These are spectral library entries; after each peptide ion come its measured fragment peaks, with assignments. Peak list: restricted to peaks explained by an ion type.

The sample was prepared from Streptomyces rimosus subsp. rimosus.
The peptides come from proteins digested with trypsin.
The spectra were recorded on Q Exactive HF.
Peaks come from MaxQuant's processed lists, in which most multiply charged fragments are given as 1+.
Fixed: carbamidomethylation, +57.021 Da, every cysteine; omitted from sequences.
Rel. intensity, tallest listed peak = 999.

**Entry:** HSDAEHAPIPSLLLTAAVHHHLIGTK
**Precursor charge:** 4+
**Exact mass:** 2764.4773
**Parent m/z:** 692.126
   mass/charge        rel_int            Ion
       201.124            104       y4-NH3++
       225.098             52             b2
       280.167            131 internal IPS-H2O
       296.198             97 internal SLL-H2O
       298.176            196   internal IPS
       305.183            139             y3
       314.207            103   internal SLL
       411.263            122  internal IPSL
       418.267             89             y4
       524.347             49 internal PSLLL
       540.206            404             b5
       642.862             73          y12++
       649.270            165             a6
       659.256            131         b6-H2O
       668.414            129             y6
       677.264            956             b6
       720.306            145             a7
       730.294             65         b7-H2O
       748.302            945             b7
       805.472            154             y7
       845.356            269             b8
       895.522             73      y17-H2O++
       930.448            192             a9
       942.535            177             y8
       958.438            330             b9
      1009.617             55          y19++
      1041.608             50             y9
      1112.641            163            y10
      1124.514             57        b11-H2O
      1183.674            153            y11
      1237.599             79        b12-H2O
      1284.723            272            y12
      1397.810            259            y13
      1510.896            186            y14
      1623.969            105            y15
      1711.006            160            y16
      1791.058             85        y17-NH3
      1808.059            999            y17
Confidence: very high, 99%